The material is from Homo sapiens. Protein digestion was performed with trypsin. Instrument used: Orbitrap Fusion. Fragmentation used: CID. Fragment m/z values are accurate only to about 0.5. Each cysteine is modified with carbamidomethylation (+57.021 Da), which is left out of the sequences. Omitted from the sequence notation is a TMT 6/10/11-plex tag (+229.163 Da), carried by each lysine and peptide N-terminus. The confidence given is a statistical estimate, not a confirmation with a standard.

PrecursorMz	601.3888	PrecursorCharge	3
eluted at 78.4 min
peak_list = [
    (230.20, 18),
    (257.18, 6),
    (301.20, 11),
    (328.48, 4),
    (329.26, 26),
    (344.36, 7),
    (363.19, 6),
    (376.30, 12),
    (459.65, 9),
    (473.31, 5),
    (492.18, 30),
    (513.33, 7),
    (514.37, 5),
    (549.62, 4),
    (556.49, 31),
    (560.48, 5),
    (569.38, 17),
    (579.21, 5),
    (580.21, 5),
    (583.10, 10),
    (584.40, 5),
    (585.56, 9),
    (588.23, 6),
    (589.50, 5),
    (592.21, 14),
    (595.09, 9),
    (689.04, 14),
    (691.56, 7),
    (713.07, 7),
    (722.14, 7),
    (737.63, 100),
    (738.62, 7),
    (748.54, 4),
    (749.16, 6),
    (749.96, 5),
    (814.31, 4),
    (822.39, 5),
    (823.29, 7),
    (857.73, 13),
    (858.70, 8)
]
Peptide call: VPPPAPPSKPK
ID confidence: 99%
Alternative assignments: n/a
Formula: C77[13C]12H147N16[15N]3O19 | Theoretical neutral mass: 1801.1434 Da | Precursor mass error: +0.6 ppm | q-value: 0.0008 | Source protein: SH3 and PX domain-containing protein 2A (SH3PXD2A, Q5TCZ1) | Organism: Homo sapiens
Peaks accounted for:
  737.63 y10++
  556.49 y6++
  492.18 y10+++
  329.26 b1
  592.21 y7++
  689.04 y9++
  376.30 y1
  301.20 a1
  583.10 y7-H2O++
  459.65 y4++ or y9+++
  691.56 b5
  473.31 y2